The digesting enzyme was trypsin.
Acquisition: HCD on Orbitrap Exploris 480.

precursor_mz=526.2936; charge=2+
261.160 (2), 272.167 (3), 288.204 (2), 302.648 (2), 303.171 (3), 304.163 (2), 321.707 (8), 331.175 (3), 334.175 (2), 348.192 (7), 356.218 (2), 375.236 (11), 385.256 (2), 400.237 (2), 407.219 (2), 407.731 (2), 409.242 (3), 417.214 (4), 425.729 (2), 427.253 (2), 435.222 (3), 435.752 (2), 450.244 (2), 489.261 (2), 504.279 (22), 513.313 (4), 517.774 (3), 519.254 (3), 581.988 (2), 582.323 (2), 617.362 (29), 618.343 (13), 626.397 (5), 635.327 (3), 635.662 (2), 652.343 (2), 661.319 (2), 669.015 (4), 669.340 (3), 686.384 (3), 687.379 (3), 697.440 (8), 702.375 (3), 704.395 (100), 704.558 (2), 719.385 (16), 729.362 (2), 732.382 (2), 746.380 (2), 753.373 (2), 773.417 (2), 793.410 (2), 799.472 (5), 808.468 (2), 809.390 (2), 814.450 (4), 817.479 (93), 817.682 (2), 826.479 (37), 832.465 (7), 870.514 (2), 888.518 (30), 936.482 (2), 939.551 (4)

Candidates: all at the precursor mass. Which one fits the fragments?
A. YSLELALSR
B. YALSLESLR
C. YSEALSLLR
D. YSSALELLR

Candidate B: YALSLESLR.

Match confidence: 99%
Assignments: y2 = 288.204, y3 = 375.236, y4 = 504.279, y5 = 617.362, y6 = 704.395, y7 = 817.479, y7(2+) = 409.242, y8 = 888.518, b3 = 348.192, b4 = 435.222, y6-H2O = 686.384, y7-H2O = 799.472, y7-H2O(2+) = 400.237, y8-H2O = 870.514, y8-H2O(2+) = 435.752, b4-H2O = 417.214, b7-H2O = 746.380
Probable second peptide in the scan: IIEALQLPR, charge 2, m/z 526.83; its peaks: b3 = 356.218, y3 = 385.256, b4 = 427.253, y4 = 513.313, y5 = 626.397, y6 = 697.440, y7 = 826.479